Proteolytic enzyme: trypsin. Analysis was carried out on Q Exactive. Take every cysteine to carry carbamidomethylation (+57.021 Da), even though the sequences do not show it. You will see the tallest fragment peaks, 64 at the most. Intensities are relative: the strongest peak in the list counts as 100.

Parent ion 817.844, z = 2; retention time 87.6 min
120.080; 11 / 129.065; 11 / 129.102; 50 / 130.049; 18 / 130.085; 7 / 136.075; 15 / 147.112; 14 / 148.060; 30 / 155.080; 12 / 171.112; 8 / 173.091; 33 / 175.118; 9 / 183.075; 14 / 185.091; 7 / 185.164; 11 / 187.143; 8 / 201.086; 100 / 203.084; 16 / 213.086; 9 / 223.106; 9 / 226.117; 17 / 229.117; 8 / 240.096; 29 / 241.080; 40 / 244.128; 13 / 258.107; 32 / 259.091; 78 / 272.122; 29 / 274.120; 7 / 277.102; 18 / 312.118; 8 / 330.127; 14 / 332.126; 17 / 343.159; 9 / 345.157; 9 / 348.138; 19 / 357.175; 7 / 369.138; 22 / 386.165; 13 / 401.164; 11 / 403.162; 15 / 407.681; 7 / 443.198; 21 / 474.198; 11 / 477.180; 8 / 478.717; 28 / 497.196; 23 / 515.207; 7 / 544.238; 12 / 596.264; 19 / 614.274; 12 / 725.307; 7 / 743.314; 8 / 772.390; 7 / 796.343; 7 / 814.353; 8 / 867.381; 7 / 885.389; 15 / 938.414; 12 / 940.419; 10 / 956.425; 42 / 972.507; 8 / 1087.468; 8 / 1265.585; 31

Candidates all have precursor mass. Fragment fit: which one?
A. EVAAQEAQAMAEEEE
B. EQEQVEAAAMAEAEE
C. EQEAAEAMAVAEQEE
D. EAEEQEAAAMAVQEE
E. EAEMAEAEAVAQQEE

B, namely EQEQVEAAAMAEAEE. b and y ions with a match: 3 for A, 12 for B, 3 for C, 4 for D and 4 for E.

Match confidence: very strong, 99%
Assignments:
130.049: y1-H2O
148.060: y1
173.091: internal-EA-CO
183.075: internal-EA-H2O
201.086: internal-EA
203.084: internal-AM
229.117: internal-VE
240.096: b2-H2O
241.080: b2-NH3
258.107: b2
259.091: y2-H2O
272.122: internal-EAA
274.120: internal-AAM
277.102: y2
330.127: y3-H2O
332.126: internal-MAE
343.159: internal-EAAA
345.157: internal-AAAM
348.138: y3
357.175: internal-EQV
369.138: b3-H2O
386.165: internal-QEQ
401.164: internal-AEAE
403.162: internal-AMAE
477.180: y4
497.196: b4-H2O
515.207: b4
596.264: b5-H2O
614.274: b5
725.307: b6-H2O
743.314: b6
796.343: b7-H2O
814.353: b7
867.381: b8-H2O
885.389: b8
938.414: b9-H2O
956.425: b9
1087.468: b10